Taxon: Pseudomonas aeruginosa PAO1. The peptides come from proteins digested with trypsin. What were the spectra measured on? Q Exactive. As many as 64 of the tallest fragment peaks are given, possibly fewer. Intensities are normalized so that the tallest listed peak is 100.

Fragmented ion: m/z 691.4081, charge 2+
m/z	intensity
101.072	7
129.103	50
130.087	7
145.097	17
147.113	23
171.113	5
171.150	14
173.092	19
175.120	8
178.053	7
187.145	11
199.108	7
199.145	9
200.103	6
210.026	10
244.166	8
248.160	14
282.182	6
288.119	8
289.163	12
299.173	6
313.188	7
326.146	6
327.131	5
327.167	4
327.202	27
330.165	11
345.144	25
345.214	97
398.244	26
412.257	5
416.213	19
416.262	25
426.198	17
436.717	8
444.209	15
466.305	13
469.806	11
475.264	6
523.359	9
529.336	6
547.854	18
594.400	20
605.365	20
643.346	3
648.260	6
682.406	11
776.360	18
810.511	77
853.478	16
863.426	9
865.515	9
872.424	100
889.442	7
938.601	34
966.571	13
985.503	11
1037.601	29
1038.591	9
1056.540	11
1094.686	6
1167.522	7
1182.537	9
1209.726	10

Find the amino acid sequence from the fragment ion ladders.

Precursor m/z = 691.4081, charge = 2+, neutral mass = 1380.802 Da.

Start at 19.018 (water plus a proton) and follow the y series from the C-terminus:
y1 147.113: +128.095 = K
y2 248.160: +101.047 = T
y3 345.214: +97.054 = P
y5 529.336: +184.122 = a gap that fits A + L/I (order open)
y? 810.511: +281.175 = an unassigned stretch
y? 938.601: +128.090 = K
y? 1094.686: +156.085 = a gap that fits R, or G + V (order open)
y? 1209.726: +115.040 = D
End of the y ladder to MH+: 172.08 = a gap that fits A + T (order open)

b ions, from the N-terminus, starting at a proton (1.007):
b2 173.092: +172.085 = a gap that fits A + T (order open)
b3 288.119: +115.027 = D
b4 345.144: +57.025 = G
b5 444.209: +99.065 = V
b? 853.478: +409.269 = an unassigned stretch
b? 966.571: +113.093 = L/I
b? 1037.601: +71.030 = A
Last b ion to whole peptide (MH+, less water): 326.20 = an unassigned stretch

Result: {172.085}DGVK{281.175}LAPTK, incomplete where a mass is shown. Leu and Ile weigh the same, so both are written L.

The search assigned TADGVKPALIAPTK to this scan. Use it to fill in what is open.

172.085 = TA (calculated 172.085)
281.175 = PAL (calculated 281.174)
Its calculated mass is 1380.798 Da, and the precursor gives 1380.802.

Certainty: 0.99
Peaks accounted for: y3 = 345.214; y8 = 810.511; y1-H2O = 129.103; y9 = 938.601; b11 = 1037.601; y3-H2O = 327.202; y4-H2O = 398.244; b4 = 345.144; y1 = 147.113; y12++ = 605.365; a5 = 416.213; b2 = 173.092; y11++ = 547.854; b5-H2O = 426.198; a2 = 145.097; b9 = 853.478; b5 = 444.209; y2 = 248.160; PALIA internal = 466.305; b10 = 966.571; precursor-H2O++ = 682.406; y9++ = 469.806; y12 = 1209.726; b3 = 288.119; y1-NH3 = 130.087; PT internal = 199.108; y5 = 529.336; PAL internal = 282.182; y11 = 1094.686; PT-CO internal = 171.113; b4-H2O = 327.131
Looks chimeric with: VVQALPGQDAASAR (2+, m/z 691.87): y1 = 175.120; b2 = 199.145; y5 = 475.264; y9 = 872.424; y10 = 985.503; y11 = 1056.540